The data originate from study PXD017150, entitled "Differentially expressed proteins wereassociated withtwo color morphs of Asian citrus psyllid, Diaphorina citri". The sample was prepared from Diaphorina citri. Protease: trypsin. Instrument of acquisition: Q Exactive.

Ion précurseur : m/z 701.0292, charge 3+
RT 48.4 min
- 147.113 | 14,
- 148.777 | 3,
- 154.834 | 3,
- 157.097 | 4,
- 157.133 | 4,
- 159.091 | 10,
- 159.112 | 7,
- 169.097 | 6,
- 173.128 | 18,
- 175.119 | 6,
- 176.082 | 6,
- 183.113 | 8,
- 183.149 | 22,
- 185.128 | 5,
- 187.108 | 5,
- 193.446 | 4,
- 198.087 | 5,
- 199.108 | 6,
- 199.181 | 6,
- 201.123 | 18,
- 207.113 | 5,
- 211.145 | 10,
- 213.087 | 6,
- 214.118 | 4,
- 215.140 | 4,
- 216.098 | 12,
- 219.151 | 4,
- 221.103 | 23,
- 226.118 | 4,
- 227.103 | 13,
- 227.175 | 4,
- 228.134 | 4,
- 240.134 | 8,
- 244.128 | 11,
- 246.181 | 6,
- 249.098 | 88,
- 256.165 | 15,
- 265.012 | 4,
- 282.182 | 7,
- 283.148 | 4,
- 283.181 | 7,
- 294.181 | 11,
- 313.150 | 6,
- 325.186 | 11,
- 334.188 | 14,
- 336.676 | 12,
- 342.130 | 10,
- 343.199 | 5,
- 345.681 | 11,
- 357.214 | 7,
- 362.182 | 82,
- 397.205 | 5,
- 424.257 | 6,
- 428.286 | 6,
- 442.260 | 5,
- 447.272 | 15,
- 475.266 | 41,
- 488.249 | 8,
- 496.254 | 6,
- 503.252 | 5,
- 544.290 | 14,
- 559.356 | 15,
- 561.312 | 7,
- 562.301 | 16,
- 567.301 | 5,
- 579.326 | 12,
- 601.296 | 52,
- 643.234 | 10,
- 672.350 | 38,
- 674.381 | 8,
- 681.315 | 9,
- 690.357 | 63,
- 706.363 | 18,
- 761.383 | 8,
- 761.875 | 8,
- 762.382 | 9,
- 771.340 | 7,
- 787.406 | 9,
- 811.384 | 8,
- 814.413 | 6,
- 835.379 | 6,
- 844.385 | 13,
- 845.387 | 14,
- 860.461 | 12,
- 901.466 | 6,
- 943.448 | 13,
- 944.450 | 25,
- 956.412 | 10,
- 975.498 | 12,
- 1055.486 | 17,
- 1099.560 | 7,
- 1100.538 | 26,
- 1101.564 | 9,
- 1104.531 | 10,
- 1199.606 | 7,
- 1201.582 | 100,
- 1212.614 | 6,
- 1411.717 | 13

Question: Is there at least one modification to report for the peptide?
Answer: Affirmative: cyclisation to pyroglutamate on the N-terminus.

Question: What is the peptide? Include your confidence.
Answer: (-17.03)-QHLLSQPLPEDWDKNAVK
Assignment confidence: very strong, 99%
Could also be: none close

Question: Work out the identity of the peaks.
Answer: 147.11 [y1 +K] | 246.18 [y2 +V] | 159.11 [y3++ +A] | 559.36 [y5 +KN] | 674.38 [y6 +D] | 860.46 [y7 +W] | 488.25 [y8++ +D] | 1104.53 [y9 +E] | 1201.58 [y10 +P] | 601.30 [y10++] | 1411.72 [y12 +PL] | 706.36 [y12++] | 249.10 [b2 +(-17.03)-QH] | 362.18 [b3 +L] | 475.27 [b4 +L] | 562.30 [b5 +S] | 690.36 [b6 +Q] | 345.68 [b6++] | 787.41 [b7 +P] | 761.38 [y13-H2O++] | 761.88 [y13-NH3++] | 544.29 [b5-H2O] | 672.35 [b6-H2O] | 336.68 [b6-H2O++] | 221.10 [a2] | 334.19 [a3] | 447.27 [a4] | 173.13 [internal-LS-CO] | 183.11 [internal-LS-H2O] | 183.15 [internal-PL-CO] | 198.09 [internal-SQ-H2O] | 199.11 [internal-PE-CO] | 199.18 [internal-LL-CO] | 201.12 [internal-LS] | 211.15 [internal-PL] | 216.10 [internal-SQ] | 226.12 [internal-QP] | 227.10 [internal-PE] | 227.18 [internal-LL] | 244.13 [internal-DK] | 313.15 [internal-SQP] | 342.13 [internal-PED] | 643.23 [internal-PEDWD] | 159.09 [immonium W] | 762.38 [y13-NH3++ iso1]